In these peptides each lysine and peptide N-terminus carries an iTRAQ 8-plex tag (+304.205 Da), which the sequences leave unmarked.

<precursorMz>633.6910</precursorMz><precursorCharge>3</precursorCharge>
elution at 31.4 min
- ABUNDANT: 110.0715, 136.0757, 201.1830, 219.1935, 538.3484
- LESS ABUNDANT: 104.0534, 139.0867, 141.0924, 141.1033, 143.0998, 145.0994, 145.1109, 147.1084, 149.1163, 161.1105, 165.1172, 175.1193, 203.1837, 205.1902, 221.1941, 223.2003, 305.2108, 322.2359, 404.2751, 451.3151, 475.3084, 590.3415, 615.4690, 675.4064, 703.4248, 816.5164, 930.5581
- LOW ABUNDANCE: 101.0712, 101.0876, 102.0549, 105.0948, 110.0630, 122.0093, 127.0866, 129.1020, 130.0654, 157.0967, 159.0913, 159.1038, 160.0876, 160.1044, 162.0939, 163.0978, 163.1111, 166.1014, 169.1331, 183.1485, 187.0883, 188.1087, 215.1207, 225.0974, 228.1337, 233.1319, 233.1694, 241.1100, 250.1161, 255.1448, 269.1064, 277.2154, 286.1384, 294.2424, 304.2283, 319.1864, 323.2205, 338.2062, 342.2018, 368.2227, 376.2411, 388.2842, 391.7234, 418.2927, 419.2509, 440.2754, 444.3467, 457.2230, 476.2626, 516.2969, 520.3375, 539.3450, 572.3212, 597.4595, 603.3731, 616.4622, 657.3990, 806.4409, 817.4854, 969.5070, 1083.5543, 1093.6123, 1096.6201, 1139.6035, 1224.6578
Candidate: VADLLNYMHSK
Assignment confidence: 99%
Modified residues: only the fixed ones
Theoretical neutral mass: 1898.0545 Da
Precursor error: -1.8 ppm
Matched intensity: 43%
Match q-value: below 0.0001
Observed mass: 1898.051 Da
Order not fixed by the main ion series: none
Ions assigned:
451.32 y1
538.35 y2
675.41 y3
338.21 y3(2+)
806.44 y4
969.51 y5
1083.55 y6
404.28 b1
475.31 b2
590.34 b3
703.42 b4
816.52 b5
930.56 b6
1093.61 b7
1224.66 b8
520.34 y2-H2O
657.40 y3-H2O
342.20 int. DLL
104.05 Imm-M
110.07 Imm-H
136.08 Imm-Y
305.21 whole tag

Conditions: The specimen is from Acanthochromis polyacanthus. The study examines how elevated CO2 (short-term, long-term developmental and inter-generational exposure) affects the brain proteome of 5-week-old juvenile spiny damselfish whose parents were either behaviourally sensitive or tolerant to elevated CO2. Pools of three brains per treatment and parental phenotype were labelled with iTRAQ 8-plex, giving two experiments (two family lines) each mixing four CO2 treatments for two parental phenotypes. Digestion enzyme: trypsin. Spectra were acquired on Q Exactive HF.